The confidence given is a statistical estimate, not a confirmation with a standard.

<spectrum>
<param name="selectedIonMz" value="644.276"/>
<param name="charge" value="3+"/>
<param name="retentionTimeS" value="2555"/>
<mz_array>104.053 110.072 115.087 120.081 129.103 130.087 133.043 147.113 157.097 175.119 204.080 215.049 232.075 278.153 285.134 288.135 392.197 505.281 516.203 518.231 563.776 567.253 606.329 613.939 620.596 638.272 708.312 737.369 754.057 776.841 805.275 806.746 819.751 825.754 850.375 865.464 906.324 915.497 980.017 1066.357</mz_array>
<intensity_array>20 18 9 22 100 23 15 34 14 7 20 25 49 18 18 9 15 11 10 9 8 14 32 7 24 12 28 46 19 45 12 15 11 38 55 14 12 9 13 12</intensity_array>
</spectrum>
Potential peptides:
1. AC(cam)FHC(cam)ETC(cam)KMTLNMK, 99%
Bond coverage: 13 of 14; Taxon: Homo sapiens; Neutral mass: 1929.806 Da
Peak assignments: 104.053 (imm M); 110.072 (imm H); 120.081 (imm F); 129.103 (y1-H2O); 130.087 (y1-NH3); 133.043 (imm C(cam)); 147.113 (y1); 204.080 (a2); 232.075 (b2); 278.153 (y2); 285.134 (internal-FH); 392.197 (y3); 505.281 (y4); 516.203 (b4); 518.231 (y12+++); 563.776 (y9++); 567.253 (y13+++); 606.329 (y5); 620.596 (y14+++); 638.272 (parent-H2O+++); 708.312 (y11++); 737.369 (y6); 776.841 (y12++); 805.275 (b6); 850.375 (y13++); 865.464 (y7); 906.324 (b7); 1066.357 (b8)

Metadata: The biological material was derived from Homo sapiens. Recorded for this sample: strain: K562; material: cytoplasmic fraction; extract: total protein; method: nanoLC-MS/MS Q Exactive Plus, data-dependent; fraction: unfractionated. The peptides come from proteins digested with trypsin. Fragmentation was carried out by HCD.